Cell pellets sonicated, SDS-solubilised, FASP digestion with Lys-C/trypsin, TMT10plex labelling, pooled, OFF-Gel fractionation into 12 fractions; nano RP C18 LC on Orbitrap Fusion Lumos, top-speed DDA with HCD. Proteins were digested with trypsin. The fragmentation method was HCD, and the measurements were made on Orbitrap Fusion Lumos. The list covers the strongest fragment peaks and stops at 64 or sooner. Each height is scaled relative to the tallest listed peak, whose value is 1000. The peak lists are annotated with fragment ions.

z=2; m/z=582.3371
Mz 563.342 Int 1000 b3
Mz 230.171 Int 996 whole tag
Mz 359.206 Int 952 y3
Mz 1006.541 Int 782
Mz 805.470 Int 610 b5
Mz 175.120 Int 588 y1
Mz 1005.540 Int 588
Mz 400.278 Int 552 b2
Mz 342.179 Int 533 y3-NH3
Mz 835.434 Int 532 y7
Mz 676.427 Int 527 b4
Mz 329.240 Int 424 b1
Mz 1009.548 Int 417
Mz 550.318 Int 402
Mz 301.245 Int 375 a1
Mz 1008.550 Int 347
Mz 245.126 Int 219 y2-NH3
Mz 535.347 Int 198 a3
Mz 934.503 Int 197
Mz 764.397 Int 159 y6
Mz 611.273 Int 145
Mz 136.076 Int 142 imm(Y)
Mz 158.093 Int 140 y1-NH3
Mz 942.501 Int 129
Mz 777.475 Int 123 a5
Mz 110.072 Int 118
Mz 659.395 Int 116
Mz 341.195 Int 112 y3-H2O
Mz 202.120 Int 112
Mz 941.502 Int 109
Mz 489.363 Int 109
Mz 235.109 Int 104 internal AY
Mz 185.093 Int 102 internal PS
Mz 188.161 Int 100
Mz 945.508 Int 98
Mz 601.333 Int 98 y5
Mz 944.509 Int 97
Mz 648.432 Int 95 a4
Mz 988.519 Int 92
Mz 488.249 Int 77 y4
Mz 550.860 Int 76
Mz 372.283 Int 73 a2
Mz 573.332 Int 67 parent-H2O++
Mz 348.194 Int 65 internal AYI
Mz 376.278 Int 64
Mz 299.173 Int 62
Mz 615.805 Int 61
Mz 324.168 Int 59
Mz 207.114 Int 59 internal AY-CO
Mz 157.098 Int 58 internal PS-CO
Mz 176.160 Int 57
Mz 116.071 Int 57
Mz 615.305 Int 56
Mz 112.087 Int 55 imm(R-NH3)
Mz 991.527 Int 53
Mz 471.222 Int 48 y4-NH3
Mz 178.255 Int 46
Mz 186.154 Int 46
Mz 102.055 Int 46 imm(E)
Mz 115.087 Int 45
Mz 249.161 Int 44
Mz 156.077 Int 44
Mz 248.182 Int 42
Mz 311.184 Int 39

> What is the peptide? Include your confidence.
1. [TMT6plex]-VAYIEPSR [99%]